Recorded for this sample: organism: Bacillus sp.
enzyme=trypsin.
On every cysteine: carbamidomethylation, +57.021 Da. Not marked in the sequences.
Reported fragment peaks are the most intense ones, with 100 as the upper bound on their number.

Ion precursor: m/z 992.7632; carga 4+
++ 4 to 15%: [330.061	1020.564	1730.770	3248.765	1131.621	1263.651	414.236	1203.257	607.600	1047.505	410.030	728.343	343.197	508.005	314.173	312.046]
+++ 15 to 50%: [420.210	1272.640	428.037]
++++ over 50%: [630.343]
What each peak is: 420.21: y4; 630.34: y6 +PI; 1020.56: y9 +VYK; 343.20: b3 +TLQ; 414.24: b4 +A; 1131.62: y10-NH3
Hits: {"TLQALIEHHDALRM[+15.9949]VYREENGDIVQVYKPIGESK": 0.60}